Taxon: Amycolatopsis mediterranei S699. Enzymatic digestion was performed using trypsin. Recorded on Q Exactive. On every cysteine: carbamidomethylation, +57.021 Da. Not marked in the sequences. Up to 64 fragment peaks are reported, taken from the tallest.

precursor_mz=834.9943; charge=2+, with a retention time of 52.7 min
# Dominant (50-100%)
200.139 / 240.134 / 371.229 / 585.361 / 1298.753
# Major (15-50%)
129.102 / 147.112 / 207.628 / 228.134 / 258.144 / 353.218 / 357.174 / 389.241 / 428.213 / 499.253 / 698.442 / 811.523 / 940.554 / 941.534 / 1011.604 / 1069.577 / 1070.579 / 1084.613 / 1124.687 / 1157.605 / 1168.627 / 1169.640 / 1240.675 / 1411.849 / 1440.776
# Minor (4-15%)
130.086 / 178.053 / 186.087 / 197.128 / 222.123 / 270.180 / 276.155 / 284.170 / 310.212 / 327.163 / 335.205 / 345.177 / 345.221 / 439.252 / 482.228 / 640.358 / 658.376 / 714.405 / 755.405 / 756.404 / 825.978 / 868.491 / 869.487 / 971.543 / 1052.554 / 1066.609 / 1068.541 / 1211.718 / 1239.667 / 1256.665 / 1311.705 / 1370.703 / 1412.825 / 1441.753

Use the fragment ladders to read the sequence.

Precursor m/z 834.9943 at 2+ works out to 1667.974 Da neutral mass.

y-ion ladder, read starting at the C-terminus, from H2O plus a proton (19.018):
y1 147.112: +128.094 = K
y2 276.155: +129.043 = E
y3 389.241: +113.086 = L/I
y5 585.361: +196.120 = maybe P + V; order not shown
y6 698.442: +113.081 = L/I
y7 811.523: +113.081 = L/I
y8 940.554: +129.031 = E
y9 1011.604: +71.050 = A
y10 1124.687: +113.083 = L/I
y11 1211.718: +87.031 = S
y12 1298.753: +87.035 = S
y13 1411.849: +113.096 = L/I
The whole peptide (MH+) lies 257.13 above the last y ion, matching maybe A + W, or E + K, or R + T; order not shown

The b series is read from the N-terminus and starts from a proton (1.007):
b2 258.144: +257.137 = maybe E + K, or R + T; order not shown
b3 371.229: +113.085 = L/I
b(n) 658.376: +287.147 = maybe M + R; order not shown
b(n) 971.543: +313.167 = a gap (residues unknown)
b(n) 1084.613: +113.070 = L/I

Reading, N- to C-terminus: (257.137 Da)LSSLAELL(196.120 Da)LEK (unresolved stretches are given as masses). Read L as L or I.

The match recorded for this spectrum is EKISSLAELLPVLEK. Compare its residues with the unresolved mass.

257.137: EK, 257.138 by calculation
196.120: PV, 196.121 by calculation
Its calculated mass is 1667.971 Da, and the precursor gives 1667.974.

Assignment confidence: 0.99
What each peak is:
ion	m/z
y1	147.112
y2	276.155
y3	389.241
y5	585.361
y6	698.442
y7	811.523
y8	940.554
y9	1011.604
y10	1124.687
y11	1211.718
y12	1298.753
y13	1411.849
b2	258.144
b3	371.229
b6	658.376
b9	971.543
b10	1084.613
y1-H2O	129.102
y1-NH3	130.086
b2-H2O	240.134
b3-H2O	353.218
b6-H2O	640.358
b10-H2O	1066.609
precursor-H2O^2	825.978
PV internal	197.128
LPV internal	310.212
PVLE internal	439.252